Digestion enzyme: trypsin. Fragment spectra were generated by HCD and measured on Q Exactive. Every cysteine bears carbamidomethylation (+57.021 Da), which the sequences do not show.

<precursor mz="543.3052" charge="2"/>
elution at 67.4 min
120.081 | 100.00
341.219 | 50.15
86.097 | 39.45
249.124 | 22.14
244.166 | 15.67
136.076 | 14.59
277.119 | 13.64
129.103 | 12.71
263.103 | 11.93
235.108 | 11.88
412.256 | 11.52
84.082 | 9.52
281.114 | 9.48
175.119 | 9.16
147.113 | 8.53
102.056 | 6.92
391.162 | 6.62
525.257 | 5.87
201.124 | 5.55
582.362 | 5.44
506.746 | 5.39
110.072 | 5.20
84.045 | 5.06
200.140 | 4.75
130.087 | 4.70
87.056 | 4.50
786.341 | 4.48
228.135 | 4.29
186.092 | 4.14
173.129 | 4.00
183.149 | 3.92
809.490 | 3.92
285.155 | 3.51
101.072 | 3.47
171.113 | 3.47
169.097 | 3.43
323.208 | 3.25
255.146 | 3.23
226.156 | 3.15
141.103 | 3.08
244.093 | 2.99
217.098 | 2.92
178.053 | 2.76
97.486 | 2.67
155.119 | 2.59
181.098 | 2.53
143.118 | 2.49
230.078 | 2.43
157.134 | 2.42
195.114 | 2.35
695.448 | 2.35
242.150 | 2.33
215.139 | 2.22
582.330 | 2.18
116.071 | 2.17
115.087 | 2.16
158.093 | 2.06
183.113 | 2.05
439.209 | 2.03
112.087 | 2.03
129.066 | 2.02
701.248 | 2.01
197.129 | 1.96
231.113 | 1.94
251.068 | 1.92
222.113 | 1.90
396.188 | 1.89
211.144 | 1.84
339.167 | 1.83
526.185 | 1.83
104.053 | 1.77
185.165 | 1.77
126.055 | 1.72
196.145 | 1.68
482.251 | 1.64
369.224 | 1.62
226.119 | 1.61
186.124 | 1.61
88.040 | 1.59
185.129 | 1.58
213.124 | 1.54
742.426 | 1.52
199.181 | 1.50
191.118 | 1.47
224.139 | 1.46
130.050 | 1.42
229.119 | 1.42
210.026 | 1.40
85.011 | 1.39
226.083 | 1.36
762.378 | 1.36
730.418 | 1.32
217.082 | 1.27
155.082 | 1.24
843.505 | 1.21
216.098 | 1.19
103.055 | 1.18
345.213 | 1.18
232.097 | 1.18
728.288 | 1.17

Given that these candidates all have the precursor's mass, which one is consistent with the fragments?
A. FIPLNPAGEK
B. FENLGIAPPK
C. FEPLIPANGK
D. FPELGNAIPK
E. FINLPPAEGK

B; FENLGIAPPK.

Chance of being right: 99%
Fragment matches: 84.045 = Imm-E-H2O, 84.082 = Imm-K-NH3, 86.097 = Imm-L/I, 87.056 = Imm-N, 102.056 = Imm-E, 120.081 = Imm-F, 129.103 = y1-H2O, 130.087 = y1-NH3, 141.103 = internal AP-CO, 143.118 = internal LG-CO, 147.113 = y1, 157.134 = internal IA-CO, 169.097 = internal AP, 171.113 = internal LG, 185.129 = internal IA, 195.114 = internal PP, 200.140 = internal NL-CO, 216.098 = internal EN-CO, 226.083 = internal EN-H2O, 226.156 = y2-H2O, 228.135 = internal NL, 242.150 = internal GIA, 244.093 = internal EN, 244.166 = y2, 249.124 = a2, 277.119 = b2, 285.155 = internal NLG, 323.208 = y3-H2O, 341.219 = y3, 391.162 = b3, 412.256 = y4, 582.362 = y6, 695.448 = y7, 809.490 = y8